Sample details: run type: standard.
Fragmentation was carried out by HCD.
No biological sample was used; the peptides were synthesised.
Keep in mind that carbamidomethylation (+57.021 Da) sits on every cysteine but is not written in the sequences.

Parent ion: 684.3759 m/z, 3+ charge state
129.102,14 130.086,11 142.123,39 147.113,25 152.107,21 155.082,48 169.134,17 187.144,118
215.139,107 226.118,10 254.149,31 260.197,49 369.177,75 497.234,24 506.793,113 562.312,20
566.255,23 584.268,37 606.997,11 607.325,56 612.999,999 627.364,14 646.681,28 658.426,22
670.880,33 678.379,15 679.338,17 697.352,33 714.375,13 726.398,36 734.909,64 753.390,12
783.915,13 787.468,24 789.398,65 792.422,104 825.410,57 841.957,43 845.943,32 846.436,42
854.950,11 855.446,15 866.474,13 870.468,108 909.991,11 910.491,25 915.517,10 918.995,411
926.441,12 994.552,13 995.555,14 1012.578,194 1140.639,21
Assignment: LTPGVDQSLQPQELRELK, 99%
PTMs: none | Molecular formula: C89H151N25O30 | Error: +0.0 ppm | Neutral mass: 2050.106 Da
Marked peaks: 147.113 [y1], 260.197 [y2], 658.426 [y5], 787.468 [y6], 915.517 [y7], 1012.578 [y8], 506.793 [y8++], 1140.639 [y9], 627.364 [y10++], 670.880 [y11++], 734.909 [y12++], 792.422 [y13++], 841.957 [y14++], 870.468 [y15++], 918.995 [y16++], 612.999 [y16+++], 646.681 [y17+++], 215.139 [b2], 129.102 [y1-H2O], 130.086 [y1-NH3], 995.555 [y8-NH3], 562.312 [y9-NH3++], 726.398 [y12-NH3++], 783.915 [y13-NH3++], 909.991 [y16-H2O++], 187.144 [a2], 155.082 [internal PG], 226.118 [internal QP], 254.149 [internal PGV], 369.177 [internal PGVD], 497.234 [internal PGVDQ], 584.268 [internal PGVDQS], 753.390 [internal PQELRE]